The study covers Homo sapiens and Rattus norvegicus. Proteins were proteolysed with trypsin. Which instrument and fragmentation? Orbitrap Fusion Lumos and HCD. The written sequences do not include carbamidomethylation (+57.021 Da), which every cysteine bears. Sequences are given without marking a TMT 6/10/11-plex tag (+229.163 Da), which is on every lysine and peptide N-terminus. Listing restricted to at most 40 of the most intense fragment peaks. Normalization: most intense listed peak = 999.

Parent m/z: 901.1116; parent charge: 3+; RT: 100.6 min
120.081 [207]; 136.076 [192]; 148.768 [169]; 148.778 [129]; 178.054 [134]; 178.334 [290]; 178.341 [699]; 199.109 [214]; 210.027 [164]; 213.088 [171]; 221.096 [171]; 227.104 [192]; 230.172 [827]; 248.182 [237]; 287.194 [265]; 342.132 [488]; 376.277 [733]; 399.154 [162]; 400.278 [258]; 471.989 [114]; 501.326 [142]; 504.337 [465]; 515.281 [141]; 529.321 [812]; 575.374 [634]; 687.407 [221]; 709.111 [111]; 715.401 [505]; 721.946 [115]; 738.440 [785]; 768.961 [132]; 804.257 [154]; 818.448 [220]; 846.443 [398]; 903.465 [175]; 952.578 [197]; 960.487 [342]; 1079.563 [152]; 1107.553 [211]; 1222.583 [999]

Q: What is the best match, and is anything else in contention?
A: GLEWMGGFDPEDGETIYAQK [99%]

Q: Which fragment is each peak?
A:
immonium F: 120.081
immonium Y: 136.076
internal-PE-CO: 199.109
internal-DP: 213.088
internal-PE: 227.104
tag ion: 230.172
b1: 287.194
internal-DPE: 342.132
y1: 376.277
internal-PEDG: 399.154
b2: 400.278
a3: 501.326
y2: 504.337
b3: 529.321
y3: 575.374
a4: 687.407
b4: 715.401
y4: 738.440
a5: 818.448
b5: 846.443
b6: 903.465
y6: 952.578
b7: 960.487
a8: 1079.563
b8: 1107.553
b9: 1222.583

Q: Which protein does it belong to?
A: Immunoglobulin heavy variable 1-24 (IGHV1-24, A0A0C4DH33, Homo sapiens), residues 63 to 82.

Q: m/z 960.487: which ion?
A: m/z 960.487 represents b7, namely the first 7 residues (GLEWMGG), charge 1+.